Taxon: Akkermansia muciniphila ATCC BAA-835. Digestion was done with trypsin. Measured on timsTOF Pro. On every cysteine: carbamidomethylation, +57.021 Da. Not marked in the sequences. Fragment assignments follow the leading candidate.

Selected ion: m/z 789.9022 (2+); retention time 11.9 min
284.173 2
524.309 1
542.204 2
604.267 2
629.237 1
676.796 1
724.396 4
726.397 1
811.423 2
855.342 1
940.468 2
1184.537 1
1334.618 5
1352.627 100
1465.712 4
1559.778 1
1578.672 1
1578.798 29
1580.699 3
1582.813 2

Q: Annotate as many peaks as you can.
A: 1352.627 [y12], 1578.798 [p], 1334.618 [y12-H2O], 724.396 [y6], 1465.712 [y13], 811.423 [y7], 940.468 [y8], 542.204 [internal-PAEDE], 284.173 [y2], 629.237 [internal-PAEDES], 1184.537 [y10], 524.309 [b5]

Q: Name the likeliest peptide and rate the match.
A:
1. LLPAEDESPETIHK [0.99]

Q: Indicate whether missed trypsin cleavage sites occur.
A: Missed cleavages: none.

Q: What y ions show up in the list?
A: y2, y6, y7, y8, y10, y12 and y13.

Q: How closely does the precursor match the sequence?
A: By calculation the m/z is 789.9041, which means an error of -2.4 ppm.